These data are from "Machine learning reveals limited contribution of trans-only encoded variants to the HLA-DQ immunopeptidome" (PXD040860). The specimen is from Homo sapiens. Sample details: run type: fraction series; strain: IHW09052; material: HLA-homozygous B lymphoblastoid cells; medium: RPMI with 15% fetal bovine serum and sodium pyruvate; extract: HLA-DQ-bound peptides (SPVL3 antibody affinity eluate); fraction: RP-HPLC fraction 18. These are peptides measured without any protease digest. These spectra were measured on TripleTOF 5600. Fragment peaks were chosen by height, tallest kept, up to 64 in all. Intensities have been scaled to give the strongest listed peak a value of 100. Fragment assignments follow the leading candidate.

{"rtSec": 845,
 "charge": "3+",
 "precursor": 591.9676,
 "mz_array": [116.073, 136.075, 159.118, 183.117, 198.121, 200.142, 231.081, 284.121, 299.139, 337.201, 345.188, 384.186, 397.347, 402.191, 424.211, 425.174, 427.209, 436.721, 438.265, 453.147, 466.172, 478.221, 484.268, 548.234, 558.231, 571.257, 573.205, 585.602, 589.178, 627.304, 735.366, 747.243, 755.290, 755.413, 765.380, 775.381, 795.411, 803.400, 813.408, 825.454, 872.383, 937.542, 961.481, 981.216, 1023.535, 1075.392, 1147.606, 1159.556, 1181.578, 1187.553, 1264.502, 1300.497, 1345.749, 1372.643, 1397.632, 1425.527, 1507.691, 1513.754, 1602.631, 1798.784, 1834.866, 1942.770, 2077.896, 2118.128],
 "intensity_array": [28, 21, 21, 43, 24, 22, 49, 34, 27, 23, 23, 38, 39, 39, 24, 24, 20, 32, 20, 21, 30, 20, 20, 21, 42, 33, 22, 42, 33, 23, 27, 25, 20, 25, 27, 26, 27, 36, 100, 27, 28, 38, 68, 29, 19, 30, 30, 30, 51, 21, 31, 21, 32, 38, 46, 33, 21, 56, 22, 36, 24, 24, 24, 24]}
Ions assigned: 813.408 (y8), 961.481 (b11), 402.191 (y4), 1372.643 (b15), 384.186 (y4-H2O), 803.400 (b9), 795.411 (y8-H2O), 345.188 (y3)
Putative peptide: APPAPSAPNSAPSNLGPQT (60%)
Measured neutral mass: 1772.881 Da